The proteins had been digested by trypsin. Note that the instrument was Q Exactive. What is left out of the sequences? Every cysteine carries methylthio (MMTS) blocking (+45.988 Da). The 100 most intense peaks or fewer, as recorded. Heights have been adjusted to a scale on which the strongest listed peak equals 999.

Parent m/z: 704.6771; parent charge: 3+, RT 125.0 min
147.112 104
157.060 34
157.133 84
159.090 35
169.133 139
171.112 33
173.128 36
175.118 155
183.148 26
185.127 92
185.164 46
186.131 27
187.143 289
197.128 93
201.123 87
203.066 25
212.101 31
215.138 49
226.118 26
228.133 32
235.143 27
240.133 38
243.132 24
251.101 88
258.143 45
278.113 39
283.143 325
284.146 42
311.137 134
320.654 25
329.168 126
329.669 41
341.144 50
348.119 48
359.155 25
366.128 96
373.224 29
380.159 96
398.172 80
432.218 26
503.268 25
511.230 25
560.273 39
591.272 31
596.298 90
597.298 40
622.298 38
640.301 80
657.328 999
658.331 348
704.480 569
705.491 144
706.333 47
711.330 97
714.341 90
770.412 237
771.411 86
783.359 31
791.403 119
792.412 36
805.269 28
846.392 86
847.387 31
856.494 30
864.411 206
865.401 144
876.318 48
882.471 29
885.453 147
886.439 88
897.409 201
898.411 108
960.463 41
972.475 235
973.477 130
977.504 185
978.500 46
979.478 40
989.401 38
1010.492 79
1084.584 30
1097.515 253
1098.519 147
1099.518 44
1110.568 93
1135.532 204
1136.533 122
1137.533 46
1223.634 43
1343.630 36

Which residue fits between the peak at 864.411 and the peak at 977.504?
A difference of 113.093 is observed; it matches leucine or isoleucine (L/I), residue mass 113.084.

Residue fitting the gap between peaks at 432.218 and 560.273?
Between the peaks lies a gap of 128.055, matching glutamine (Q), for which the residue mass is 128.059.

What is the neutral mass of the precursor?
A neutral mass of 2111.009 Da follows from (m/z − 1.00728) × 3.

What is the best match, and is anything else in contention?
N(+0.98)DKFTVSAIYSDLPQQER
Assignment confidence: 95%

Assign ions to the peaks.
internal-AI-CO at 157.133; internal-TV-CO at 173.128; y1+ at 175.118; internal-AI at 185.127; internal-AI 13C at 186.131; internal-TV at 201.123; a2+ at 203.066; internal-PQ at 226.118; internal-VSA-H2O at 240.133; internal-YS at 251.101; internal-VSA at 258.143; y5-NH3++ at 320.654; y5++ at 329.168; y5++ 13C at 329.669; b3-H2O+ at 341.144; internal-YSD-H2O at 348.119; b3+ at 359.155; internal-YSD at 366.128; y3+ at 432.218; y4+ at 560.273; y5-NH3+ at 640.301; y5+ at 657.328; y5+ 13C at 658.331; b6+ at 706.333; y6+ at 770.412; y6+ 13C at 771.411; b8-H2O+ at 846.392; b8+ at 864.411; y7+ at 885.453; b9-NH3+ at 960.463; y8+ at 972.475; y8+ 13C at 973.477; b9+ at 977.504; b9+ 13C at 978.500; y9+ at 1135.532; y9+ 13C at 1136.533; y9+ 13C2 at 1137.533

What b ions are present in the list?
b3, b6, b8 and b9.